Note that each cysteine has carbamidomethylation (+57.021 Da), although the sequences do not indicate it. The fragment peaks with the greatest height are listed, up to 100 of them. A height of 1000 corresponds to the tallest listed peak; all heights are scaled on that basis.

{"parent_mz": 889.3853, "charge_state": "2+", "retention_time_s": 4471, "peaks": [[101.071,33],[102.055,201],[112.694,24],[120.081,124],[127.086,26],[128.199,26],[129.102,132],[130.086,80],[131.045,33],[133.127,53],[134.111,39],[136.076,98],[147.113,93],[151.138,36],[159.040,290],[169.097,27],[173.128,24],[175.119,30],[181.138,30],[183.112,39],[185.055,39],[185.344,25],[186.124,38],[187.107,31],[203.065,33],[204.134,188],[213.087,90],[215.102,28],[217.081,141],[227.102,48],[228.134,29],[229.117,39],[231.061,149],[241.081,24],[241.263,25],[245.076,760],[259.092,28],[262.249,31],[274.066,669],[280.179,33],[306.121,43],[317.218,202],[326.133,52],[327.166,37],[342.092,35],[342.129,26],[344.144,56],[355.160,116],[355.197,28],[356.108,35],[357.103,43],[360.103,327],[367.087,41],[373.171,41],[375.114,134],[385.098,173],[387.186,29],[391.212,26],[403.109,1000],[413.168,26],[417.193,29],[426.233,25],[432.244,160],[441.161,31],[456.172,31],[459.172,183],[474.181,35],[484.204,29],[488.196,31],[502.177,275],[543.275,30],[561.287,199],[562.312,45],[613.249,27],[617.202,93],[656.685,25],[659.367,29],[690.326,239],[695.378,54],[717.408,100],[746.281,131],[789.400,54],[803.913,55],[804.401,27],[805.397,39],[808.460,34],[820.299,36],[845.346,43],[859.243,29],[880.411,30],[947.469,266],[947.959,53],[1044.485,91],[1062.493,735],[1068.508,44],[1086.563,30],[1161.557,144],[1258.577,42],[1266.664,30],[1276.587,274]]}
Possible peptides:
  (carb)-DDEVDVDGTVEEDLGK | 0.99
Molecular formula: C71H112N18O35 | Theoretical neutral mass: 1776.7537 Da | Share of listed intensity explained: 71% | Bond coverage: 14 of 15 | Species: Homo sapiens | Stretches of unproven order: G8-T9
Annotated peaks: y1 at 147.113 | y2 at 204.134 | y3 at 317.218 | y4 at 432.244 | y5 at 561.287 | y6 at 690.326 | y7 at 789.400 | y9 at 947.469 | y10 at 1062.493 | y11 at 1161.557 | y12 at 1276.587 | b1 at 159.040 | b2 at 274.066 | b3 at 403.109 | b4 at 502.177 | b5 at 617.202 | y1-H2O at 129.102 | y1-NH3 at 130.086 | y2-H2O at 186.124 | y2-NH3 at 187.107 | y5-H2O at 543.275 | y10-H2O at 1044.485 | y12-H2O at 1258.577 | b3-H2O at 385.098 | a1 at 131.045 | a3 at 375.114 | a4 at 474.181 | internal VD at 215.102 | internal DE-CO at 217.081 | internal EV at 229.117 | internal EE-H2O at 241.081 | internal DE at 245.076 | internal EE at 259.092 | internal DEV-H2O at 326.133 | internal DEV at 344.144 | internal VDGT at 373.171 | internal GTVE at 387.186 | internal DEVD at 459.172 | immonium E at 102.055

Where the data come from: The sample was obtained from Homo sapiens. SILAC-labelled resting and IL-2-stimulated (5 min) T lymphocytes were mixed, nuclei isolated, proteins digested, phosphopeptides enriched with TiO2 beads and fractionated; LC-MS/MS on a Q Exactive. The spectra were recorded with HCD fragmentation.